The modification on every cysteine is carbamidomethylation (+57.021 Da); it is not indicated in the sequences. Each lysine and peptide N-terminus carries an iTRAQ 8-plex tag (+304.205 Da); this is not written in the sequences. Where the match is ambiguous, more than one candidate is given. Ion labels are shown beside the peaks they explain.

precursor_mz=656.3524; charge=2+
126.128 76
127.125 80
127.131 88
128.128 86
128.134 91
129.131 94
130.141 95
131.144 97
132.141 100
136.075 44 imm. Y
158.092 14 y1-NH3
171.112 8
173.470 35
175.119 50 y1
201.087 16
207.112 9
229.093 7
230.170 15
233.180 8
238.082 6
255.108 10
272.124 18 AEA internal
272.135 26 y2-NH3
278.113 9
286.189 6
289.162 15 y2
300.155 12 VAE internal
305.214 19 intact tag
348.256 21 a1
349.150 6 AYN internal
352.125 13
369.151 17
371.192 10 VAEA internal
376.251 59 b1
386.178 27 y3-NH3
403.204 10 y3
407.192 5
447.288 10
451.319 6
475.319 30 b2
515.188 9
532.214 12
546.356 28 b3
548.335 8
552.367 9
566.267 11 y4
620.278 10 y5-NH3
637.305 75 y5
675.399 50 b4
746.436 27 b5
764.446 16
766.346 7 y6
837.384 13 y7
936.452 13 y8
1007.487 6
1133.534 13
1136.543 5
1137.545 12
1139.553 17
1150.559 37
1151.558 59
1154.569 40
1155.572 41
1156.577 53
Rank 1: AVAEAYNNR (confident)
Theoretical neutral mass: 1310.6886 Da
Precursor mass error: +1.3 ppm
Cleavages seen: 8 of 8
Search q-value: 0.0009
From protein: 26S proteasome regulatory subunit RPN6 (RPN6, Q12377)
Organism: Saccharomyces cerevisiae
Measured neutral mass: 1310.690 Da
Residues whose order the peaks leave open: none

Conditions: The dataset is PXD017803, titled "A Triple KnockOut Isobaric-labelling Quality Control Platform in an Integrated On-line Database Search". Sample origin: Saccharomyces cerevisiae. The study presents a quality control platform for isobaric-tag (TMTpro) quantification built on a Triple Knock-Out yeast digest standard, in which knockout channels reveal ratio compression from ion interference. Labelled standard digests are acquired with different acquisition methods to compare interference and instrument performance. For digestion, trypsin was used. The spectra were recorded with HCD fragmentation.